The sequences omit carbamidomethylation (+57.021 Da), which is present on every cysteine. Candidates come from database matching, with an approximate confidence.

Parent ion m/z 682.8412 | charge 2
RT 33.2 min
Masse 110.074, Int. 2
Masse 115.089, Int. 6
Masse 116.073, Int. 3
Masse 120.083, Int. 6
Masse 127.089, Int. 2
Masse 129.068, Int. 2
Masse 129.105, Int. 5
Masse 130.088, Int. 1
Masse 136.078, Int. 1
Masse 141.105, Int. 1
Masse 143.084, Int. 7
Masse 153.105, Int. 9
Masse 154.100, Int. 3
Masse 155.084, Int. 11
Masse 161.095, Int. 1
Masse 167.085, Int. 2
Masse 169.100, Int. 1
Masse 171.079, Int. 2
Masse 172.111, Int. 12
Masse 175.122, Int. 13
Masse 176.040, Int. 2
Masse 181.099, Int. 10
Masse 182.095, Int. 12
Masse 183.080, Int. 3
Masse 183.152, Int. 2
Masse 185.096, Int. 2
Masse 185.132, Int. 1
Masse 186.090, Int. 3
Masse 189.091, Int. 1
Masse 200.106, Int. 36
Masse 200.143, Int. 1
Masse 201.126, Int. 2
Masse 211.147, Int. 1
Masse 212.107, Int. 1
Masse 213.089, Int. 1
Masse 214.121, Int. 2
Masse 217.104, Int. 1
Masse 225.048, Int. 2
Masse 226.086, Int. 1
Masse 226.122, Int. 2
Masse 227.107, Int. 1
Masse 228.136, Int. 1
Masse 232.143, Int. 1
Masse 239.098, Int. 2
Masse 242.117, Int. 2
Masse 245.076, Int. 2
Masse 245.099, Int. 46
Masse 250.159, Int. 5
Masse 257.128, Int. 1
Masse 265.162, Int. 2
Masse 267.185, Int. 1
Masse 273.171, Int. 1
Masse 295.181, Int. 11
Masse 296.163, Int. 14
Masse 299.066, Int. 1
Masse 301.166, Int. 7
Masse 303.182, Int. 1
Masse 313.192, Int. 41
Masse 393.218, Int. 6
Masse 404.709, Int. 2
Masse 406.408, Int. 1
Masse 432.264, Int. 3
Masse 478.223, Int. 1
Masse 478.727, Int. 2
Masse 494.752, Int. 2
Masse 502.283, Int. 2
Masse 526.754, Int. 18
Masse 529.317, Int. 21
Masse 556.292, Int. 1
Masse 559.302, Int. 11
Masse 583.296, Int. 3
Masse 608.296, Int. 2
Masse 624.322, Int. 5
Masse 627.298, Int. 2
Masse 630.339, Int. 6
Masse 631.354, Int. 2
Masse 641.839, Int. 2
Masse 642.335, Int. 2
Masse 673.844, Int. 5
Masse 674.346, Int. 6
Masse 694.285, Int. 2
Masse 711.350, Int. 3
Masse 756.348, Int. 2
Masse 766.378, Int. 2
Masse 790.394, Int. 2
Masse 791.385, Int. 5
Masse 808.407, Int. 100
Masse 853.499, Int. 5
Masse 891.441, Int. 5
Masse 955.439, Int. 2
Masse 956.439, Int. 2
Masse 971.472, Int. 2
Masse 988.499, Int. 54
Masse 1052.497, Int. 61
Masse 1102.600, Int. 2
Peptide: QALPM[Oxidation]PSSFSQR
Match probability: 0.99
Modified residues: oxidation on M5
Monoisotopic mass: 1363.6554 Da
Precursor error: +9.1 ppm
Bonds covered: 8 of 11
Protein's organism: Homo sapiens
Measured neutral mass: 1363.668 Da
Fragment assignments: imm(F) 120.08; internal PS-H2O 167.09; a2 172.11; y1 175.12; b2-H2O 182.10; b2-NH3 183.08; internal LP-CO 183.15; internal PS 185.10; internal AL 185.13; b2 200.11; internal LP 211.15; internal PM[Oxidation]-CO 217.10; internal PM[Oxidation] 245.10; b3-H2O 295.18; b3-NH3 296.16; y2 303.18; b3 313.19; b4-NH3 393.22; y7(2+) 404.71; y8(2+) 478.22; y9-CH4SO(2+) 494.75; y9(2+) 526.75; y10(2+) 583.30; y5 624.32; prec-H2O(2+) 673.84; prec-H2O(2+) iso1 674.35; y6 711.35; y7-H2O 790.39; y7-NH3 791.39; y7 808.41; y8-CH4SO 891.44; y8 955.44; y8 iso1 956.44; y9-CH4SO 988.50; y9 1052.50

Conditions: Sample species: Homo sapiens. The experiment used HCD for fragmentation.